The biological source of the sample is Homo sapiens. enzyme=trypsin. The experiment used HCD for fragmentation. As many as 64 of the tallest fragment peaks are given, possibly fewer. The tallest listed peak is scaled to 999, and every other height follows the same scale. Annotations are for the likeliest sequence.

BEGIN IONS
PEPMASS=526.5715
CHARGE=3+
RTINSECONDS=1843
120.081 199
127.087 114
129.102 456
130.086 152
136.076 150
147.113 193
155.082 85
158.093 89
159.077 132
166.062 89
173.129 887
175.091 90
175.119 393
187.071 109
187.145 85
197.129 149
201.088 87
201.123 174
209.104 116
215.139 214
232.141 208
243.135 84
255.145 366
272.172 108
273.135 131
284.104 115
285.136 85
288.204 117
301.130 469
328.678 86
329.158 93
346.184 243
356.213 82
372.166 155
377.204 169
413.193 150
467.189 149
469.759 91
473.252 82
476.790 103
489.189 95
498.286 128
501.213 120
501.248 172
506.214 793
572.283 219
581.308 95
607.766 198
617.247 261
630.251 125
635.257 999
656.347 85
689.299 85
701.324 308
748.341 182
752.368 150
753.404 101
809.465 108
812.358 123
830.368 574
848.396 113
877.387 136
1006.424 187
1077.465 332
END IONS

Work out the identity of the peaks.
| m/z | ion |
|---|---|
| 175.119 | y1 |
| 232.141 | y2 |
| 346.184 | y3 |
| 506.214 | y4 |
| 635.257 | y5 |
| 748.341 | y6 |
| 877.387 | y7 |
| 1006.424 | y8 |
| 1077.465 | y9 |
| 607.766 | y10^2 |
| 689.299 | y11^2 |
| 201.123 | b2 |
| 501.248 | b4 |
| 572.283 | b5 |
| 701.324 | b6 |
| 830.368 | b7 |
| 158.093 | y1-17 |
| 329.158 | y3-17 |
| 489.189 | y4-17 |
| 812.358 | b7-18 |
| 173.129 | a2 |
| 473.252 | a4 |
| 201.088 | int AE |
| 209.104 | int HA |
| 215.139 | int EI-28 |
| 243.135 | int EI |
| 273.135 | int YH-28 |
| 301.130 | int YH |
| 372.166 | int YHA |
| 467.189 | int HAEE |
| 501.213 | int YHAE |
| 136.076 | imm(Y) |

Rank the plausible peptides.
TVYHAEEIQ(deam)C(cam)NGR - 99%

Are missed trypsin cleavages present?
None present.

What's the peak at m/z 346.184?
It is y3 at m/z 346.184: the last 3 residues (NGR), charge 1+.

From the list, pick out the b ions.
b2, b4, b5, b6 and b7.